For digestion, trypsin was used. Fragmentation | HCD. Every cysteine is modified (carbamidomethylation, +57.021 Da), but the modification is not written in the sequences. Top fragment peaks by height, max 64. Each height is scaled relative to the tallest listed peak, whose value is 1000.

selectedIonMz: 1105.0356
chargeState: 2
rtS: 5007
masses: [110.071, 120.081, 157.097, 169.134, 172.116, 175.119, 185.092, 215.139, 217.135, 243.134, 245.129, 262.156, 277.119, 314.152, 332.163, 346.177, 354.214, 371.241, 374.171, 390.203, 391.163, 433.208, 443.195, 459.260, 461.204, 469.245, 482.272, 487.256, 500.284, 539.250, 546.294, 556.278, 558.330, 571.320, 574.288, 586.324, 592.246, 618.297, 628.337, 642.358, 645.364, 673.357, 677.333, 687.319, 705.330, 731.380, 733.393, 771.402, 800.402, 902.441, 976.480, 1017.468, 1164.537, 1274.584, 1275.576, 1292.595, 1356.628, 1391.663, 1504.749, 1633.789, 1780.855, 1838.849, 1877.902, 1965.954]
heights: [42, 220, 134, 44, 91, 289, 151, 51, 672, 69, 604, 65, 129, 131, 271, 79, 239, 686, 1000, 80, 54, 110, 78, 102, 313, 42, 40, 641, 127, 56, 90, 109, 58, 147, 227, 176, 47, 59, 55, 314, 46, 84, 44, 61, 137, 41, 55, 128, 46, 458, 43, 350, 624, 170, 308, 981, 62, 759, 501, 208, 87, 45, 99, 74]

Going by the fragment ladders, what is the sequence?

With m/z 1105.0356 and charge 2+, the precursor has a neutral mass of 2208.057 Da.

y series, C-terminal residue first, counted from water plus a proton (19.018):
y1 175.119: +156.101 = R
y3 371.241: +196.122 = a gap that could be P + V
y4 500.284: +129.043 = E
y5 571.320: +71.036 = A
y6 642.358: +71.038 = A
y7 771.402: +129.044 = E
y8 902.441: +131.039 = M
y9 1017.468: +115.027 = D
y10 1164.537: +147.069 = F
y11 1292.595: +128.058 = Q
y12 1391.663: +99.068 = V
y13 1504.749: +113.086 = L/I
y14 1633.789: +129.040 = E
y15 1780.855: +147.066 = F
y16 1877.902: +97.047 = P
Taking the last y ion from MH+ leaves 331.16 = residues left unassigned

b series (read from the N-terminus; start 1.007, a proton):
b2 245.129: +244.122 = a gap that could be F + P, or L/I + M
b3 332.163: +87.034 = S
b? 705.330: +373.167 = residues left unassigned
b? 1838.849: +1133.519 = residues left unassigned
Interval from the last b ion to the full peptide (MH+ less H2O): 352.20 = residues left unassigned

These singly charged ions give only part of the sequence: (244.122 Da)SPFELVQFDMEAAE(196.122 Da)R. L is written for L/I.

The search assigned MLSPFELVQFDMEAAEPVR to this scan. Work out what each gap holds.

244.122 = ML (calculated 244.125)
196.122 = PV (calculated 196.121)
The peptide's calculated mass is 2208.060 Da.

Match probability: 99%
Peak identities: 120.081 = F immonium, 157.097 = int. SP-CO, 175.119 = y(1), 185.092 = int. SP, 215.139 = int. EL-CO, 217.135 = a(2), 243.134 = int. EL, 245.129 = b(2), 277.119 = int. FE, 314.152 = b(3)-H2O, 332.163 = b(3), 354.214 = y(3)-NH3, 371.241 = y(3), 374.171 = int. PFE, 390.203 = int. FEL, 391.163 = int. QFD, 461.204 = int. SPFE, 482.272 = y(4)-H2O, 487.256 = int. PFEL, 500.284 = y(4), 571.320 = y(5), 586.324 = int. PFELV, 642.358 = y(6), 677.333 = a(6), 687.319 = b(6)-H2O, 705.330 = b(6), 771.402 = y(7), 800.402 = b(7)-H2O, 902.441 = y(8), 1017.468 = y(9), 1164.537 = y(10), 1274.584 = y(11)-H2O, 1275.576 = y(11)-NH3, 1292.595 = y(11), 1391.663 = y(12), 1504.749 = y(13), 1633.789 = y(14), 1780.855 = y(15), 1838.849 = b(16), 1877.902 = y(16)